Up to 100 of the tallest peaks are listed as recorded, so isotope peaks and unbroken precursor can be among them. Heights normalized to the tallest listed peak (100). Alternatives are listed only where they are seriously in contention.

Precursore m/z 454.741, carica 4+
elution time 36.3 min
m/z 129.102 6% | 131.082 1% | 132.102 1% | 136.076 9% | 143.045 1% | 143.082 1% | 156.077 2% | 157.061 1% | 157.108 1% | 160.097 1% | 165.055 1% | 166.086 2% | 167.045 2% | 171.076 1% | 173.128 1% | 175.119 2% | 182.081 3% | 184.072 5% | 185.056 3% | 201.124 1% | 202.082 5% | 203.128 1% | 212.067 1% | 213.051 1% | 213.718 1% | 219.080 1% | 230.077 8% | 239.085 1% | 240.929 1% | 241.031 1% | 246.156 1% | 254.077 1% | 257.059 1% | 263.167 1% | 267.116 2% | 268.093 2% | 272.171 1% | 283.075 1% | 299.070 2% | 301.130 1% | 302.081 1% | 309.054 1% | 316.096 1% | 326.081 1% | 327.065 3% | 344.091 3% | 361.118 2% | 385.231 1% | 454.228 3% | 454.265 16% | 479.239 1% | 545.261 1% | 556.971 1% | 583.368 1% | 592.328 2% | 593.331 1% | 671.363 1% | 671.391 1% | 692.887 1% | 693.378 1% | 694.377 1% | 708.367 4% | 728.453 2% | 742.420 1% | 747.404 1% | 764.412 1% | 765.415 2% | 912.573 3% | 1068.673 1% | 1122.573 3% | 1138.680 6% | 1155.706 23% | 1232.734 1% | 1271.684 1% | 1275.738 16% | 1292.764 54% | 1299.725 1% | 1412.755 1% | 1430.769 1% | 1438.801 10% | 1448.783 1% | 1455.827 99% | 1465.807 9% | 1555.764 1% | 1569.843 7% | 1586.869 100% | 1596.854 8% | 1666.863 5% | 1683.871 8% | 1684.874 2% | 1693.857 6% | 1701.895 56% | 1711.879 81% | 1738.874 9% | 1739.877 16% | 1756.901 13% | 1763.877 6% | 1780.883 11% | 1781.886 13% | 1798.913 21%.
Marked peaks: 175.12 (y1 +R); 246.16 (y2 +A); 728.45 (y6); 912.57 (y8 +AL); 1068.67 (y9 +R); 1155.71 (y10 +S); 1292.76 (y11 +H); 1455.83 (y12 +Y); 1586.87 (y13 +M); 1701.90 (y14 +D); 230.08 (b2 +ND); 361.12 (b3 +M); 157.11 (y1-H2O); 385.23 (y3-NH3); 583.37 (y5-NH3); 1138.68 (y10-NH3); 1275.74 (y11-NH3); 1438.80 (y12-NH3); 1569.84 (y13-NH3); 1683.87 (y14-H2O); 212.07 (b2-H2O); 213.05 (b2-NH3); 344.09 (b3-NH3); 202.08 (a2); 301.13 (internal-YH); 136.08 (Imm-Y); 1684.87 (y14-H2O M+1)
Call: NDMYHSRALQVVRAR [very high, 99%]
Theoretical neutral mass: 1814.9322 Da | Cleavages seen: 10 of 14 | Protein's organism: Homo sapiens | Precursor neutral mass: 1814.935 Da | Stretches of unproven order: A8-L9, Q10-R13

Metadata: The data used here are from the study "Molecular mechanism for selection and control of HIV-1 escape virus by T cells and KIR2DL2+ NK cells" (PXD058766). The study covers Homo sapiens and Human immunodeficiency virus 1. The sample: strain: CD4.221-C*12:02; material: B lymphoblastoid cells; treatment: HIV-1 NL4-3 PolV472A infection; genotype: virus Pol V472A mutant; time: 3 days post infection; extract: HLA class I peptides (W6/32 immunoprecipitation); fraction: odd fraction pool. The peptides were analyzed without enzymatic digestion. Mass spectrometer used: Q Exactive HF.